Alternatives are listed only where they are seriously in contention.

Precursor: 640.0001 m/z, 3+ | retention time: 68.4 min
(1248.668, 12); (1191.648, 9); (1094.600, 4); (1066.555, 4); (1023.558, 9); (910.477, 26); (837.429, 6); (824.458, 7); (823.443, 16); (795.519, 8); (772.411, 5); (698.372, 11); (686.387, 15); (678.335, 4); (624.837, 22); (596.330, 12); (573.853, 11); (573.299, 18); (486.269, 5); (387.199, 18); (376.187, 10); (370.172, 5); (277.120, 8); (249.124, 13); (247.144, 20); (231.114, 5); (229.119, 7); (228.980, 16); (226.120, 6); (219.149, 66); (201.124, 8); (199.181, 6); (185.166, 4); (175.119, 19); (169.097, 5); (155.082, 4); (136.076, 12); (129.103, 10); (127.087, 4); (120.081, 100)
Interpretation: FVEFFGPALSHLSVPDR (99%)
Mods: none | Formula: C91H132N22O24 | Precursor error: -0.0 ppm | Share of listed intensity explained: 82% | Cleavages seen: 14 of 16 | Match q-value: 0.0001 | Observed mass: 1916.978 Da | Order taken from the database: F1-V2, P15-D16
Peak assignments:
(1248.668, 12) y12; (1191.648, 9) y11; (1094.600, 4) y10; (1066.555, 4) none; (1023.558, 9) y9; (910.477, 26) y8; (837.429, 6) none; (824.458, 7) none; (823.443, 16) y7; (795.519, 8) none; (772.411, 5) none; (698.372, 11) y13^2; (686.387, 15) y6; (678.335, 4) none; (624.837, 22) y12^2; (596.330, 12) y11^2; (573.853, 11) none; (573.299, 18) y5; (486.269, 5) y4; (387.199, 18) y3; (376.187, 10) b3; (370.172, 5) y3-17; (277.120, 8) int. EF; (249.124, 13) int. EF-28; (247.144, 20) b2; (231.114, 5) none; (229.119, 7) int. VE; (228.980, 16) none; (226.120, 6) int. GPA; (219.149, 66) a2; (201.124, 8) int. LS; (199.181, 6) none; (185.166, 4) none; (175.119, 19) y1; (169.097, 5) int. PA; (155.082, 4) int. GP; (136.076, 12) none; (129.103, 10) none; (127.087, 4) int. GP-28; (120.081, 100) F immonium

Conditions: Experimental condition: organism: Metallosphaera javensis; material: whole cells; treatment: none (host monoculture). Proteolysis was carried out with trypsin. Acquisition: HCD on Orbitrap Exploris 480.